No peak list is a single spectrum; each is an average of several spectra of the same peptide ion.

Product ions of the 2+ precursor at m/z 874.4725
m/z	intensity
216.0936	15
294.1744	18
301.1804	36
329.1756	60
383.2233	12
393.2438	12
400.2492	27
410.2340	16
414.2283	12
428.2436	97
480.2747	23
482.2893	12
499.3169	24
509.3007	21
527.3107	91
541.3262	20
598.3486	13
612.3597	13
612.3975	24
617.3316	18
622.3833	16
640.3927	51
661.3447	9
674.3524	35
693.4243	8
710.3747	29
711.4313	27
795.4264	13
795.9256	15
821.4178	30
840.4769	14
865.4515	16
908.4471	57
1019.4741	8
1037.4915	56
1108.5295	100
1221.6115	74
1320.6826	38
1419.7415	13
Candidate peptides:
#1 TGGIVVLAESFGHSVFK (near certain)
Modified residues: none
Chemical formula: C81H126N20O23
Backbone bonds with an ion: 14 of 16
Residues whose order the peaks leave open: T1-G2, F16-K17
Peak annotations:
m/z 294.1744: y2
m/z 393.2438: y3
m/z 480.2747: y4
m/z 617.3316: y5
m/z 674.3524: y6
m/z 821.4178: y7
m/z 908.4471: y8
m/z 1037.4915: y9
m/z 1108.5295: y10
m/z 1221.6115: y11
m/z 1320.6826: y12
m/z 1419.7415: y13
m/z 710.3747: y13²⁺
m/z 795.4264: y15²⁺
m/z 216.0936: b3
m/z 329.1756: b4
m/z 428.2436: b5
m/z 527.3107: b6
m/z 640.3927: b7
m/z 711.4313: b8
m/z 840.4769: b9
m/z 1019.4741: y9-H2O
m/z 410.2340: b5-H2O
m/z 509.3007: b6-H2O
m/z 622.3833: b7-H2O
m/z 693.4243: b8-H2O
m/z 301.1804: a4
m/z 400.2492: a5
m/z 499.3169: a6
m/z 612.3975: a7
m/z 865.4515: parent-H2O²⁺
m/z 795.9256: y15²⁺ iso1

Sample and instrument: Sample: Zea mays. MS/MS fragmentation: CID.